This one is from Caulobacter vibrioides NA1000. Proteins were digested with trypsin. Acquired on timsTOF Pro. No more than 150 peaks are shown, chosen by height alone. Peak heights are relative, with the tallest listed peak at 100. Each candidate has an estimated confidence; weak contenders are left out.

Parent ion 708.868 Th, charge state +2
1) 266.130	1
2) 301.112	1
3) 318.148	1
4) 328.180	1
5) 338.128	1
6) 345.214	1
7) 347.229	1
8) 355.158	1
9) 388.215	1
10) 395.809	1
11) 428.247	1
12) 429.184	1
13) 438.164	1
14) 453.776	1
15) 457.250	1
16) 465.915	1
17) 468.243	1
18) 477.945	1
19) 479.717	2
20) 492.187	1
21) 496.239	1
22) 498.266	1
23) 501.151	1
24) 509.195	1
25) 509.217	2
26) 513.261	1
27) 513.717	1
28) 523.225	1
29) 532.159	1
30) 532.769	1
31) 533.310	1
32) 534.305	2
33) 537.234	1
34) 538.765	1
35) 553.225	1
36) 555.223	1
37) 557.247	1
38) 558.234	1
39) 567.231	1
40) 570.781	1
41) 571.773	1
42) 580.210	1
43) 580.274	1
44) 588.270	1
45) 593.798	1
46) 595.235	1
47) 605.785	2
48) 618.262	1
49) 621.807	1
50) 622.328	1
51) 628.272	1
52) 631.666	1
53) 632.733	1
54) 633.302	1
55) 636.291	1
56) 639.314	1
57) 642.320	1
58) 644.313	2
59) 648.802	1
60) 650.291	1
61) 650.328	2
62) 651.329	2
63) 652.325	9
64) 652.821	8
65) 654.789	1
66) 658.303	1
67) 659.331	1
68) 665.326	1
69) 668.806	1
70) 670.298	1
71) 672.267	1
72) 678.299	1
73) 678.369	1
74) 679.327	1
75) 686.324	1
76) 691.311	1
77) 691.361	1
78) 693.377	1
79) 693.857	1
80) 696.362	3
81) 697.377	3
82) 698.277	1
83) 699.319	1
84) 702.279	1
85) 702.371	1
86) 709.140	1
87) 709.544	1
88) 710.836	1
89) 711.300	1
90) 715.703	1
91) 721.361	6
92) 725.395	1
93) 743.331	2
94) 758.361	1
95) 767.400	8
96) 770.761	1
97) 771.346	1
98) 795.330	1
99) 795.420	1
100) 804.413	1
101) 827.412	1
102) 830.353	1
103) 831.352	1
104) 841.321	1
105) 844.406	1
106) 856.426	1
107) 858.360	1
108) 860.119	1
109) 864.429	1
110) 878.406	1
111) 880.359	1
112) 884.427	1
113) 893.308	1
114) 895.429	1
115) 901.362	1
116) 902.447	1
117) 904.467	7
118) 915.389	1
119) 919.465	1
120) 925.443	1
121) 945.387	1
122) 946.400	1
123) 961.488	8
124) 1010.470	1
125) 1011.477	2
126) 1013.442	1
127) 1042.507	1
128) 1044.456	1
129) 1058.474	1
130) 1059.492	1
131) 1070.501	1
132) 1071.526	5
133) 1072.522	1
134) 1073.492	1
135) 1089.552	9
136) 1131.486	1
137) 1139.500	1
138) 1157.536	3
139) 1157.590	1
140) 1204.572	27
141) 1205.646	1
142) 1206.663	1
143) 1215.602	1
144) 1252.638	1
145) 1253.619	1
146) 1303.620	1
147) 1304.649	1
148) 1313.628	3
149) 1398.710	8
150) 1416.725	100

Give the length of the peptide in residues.
A total of 12 residues.

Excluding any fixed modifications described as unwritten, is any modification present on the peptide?
No modifications to list.

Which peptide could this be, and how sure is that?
{"IVDQGHAYWSIK": "99%"}

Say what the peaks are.
y3 at 347.229, y4 at 533.310, y6 at 767.400, y7 at 904.467, y8 at 961.488, y9 at 1089.552, y10 at 1204.572, y11(2+) at 652.325, b5 at 513.261, b6 at 650.328, b7 at 721.361, b8 at 884.427, b9 at 1070.501, b10 at 1157.536, y9-18 at 1071.526, b5-17 at 496.239, b6-17 at 633.302, a6 at 622.328, a8 at 856.426, a9 at 1042.507, parent at 1416.725, DQG internal at 301.112, GHAY internal at 429.184, b6 M+1 at 651.329, y11(2+) M+1 at 652.821, y9-18 M+1 at 1072.522

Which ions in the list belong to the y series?
y3, y4, y6, y7, y8, y9, y10 and y11.

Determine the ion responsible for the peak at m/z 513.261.
mz=513.261; ion=b5; description=the first 5 residues (IVDQG), charge 1+

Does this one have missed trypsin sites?
Zero missed sites.